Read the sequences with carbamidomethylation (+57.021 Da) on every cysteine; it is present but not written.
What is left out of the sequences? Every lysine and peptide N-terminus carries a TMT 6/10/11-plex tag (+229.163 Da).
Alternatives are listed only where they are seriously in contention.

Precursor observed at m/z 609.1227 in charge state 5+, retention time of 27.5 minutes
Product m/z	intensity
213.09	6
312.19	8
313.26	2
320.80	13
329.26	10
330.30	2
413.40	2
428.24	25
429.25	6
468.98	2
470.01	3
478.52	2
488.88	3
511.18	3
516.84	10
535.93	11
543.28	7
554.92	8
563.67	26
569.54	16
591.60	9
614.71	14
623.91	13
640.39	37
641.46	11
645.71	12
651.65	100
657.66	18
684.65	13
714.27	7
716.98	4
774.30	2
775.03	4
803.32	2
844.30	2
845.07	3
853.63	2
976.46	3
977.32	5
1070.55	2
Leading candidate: KTHIQDNHDGTYTVAYVPDVPGR
Match confidence: 99%
PTMs: only the fixed ones
Elemental formula: C129[13C]8H211N35[15N]2O41
Explained intensity: 68%
Protein match: Filamin-A (Flna, Q8BTM8)
Position in protein: 1593-1615
Protein's organism: Mus musculus
Observed mass: 3040.577 Da
Ions assigned: 312.19 [y3-NH3] | 320.80 [y6^2] | 329.26 [y3] | 413.40 [b3^2] | 428.24 [y4] | 429.25 [y4+i] | 470.01 [b4^2] | 543.28 [y5] | 569.54 [b11^3] | 591.60 [b6^2] | 623.91 [b12^3] | 640.39 [y6] | 641.46 [y6+i] | 651.65 [b13-H2O^3] | 657.66 [b13^3] | 714.27 [b15^3] | 716.98 [b8^2] | 1070.55 [b15^2]

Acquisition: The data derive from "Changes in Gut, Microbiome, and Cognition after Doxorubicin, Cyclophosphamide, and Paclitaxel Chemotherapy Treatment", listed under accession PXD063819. Sampled organism(s): Mus musculus. Mice were treated with chemotherapy (doxorubicin, cyclophosphamide and paclitaxel) to relate intestinal inflammation, gut microbiome changes and cognitive changes. Proteins were quantified in one TMT multiplex combining treated and control samples, split into basic-pH super-fractions. The digestion used trypsin. Spectra from Orbitrap Eclipse. The fragment scans are low resolution (about ±0.5 m/z).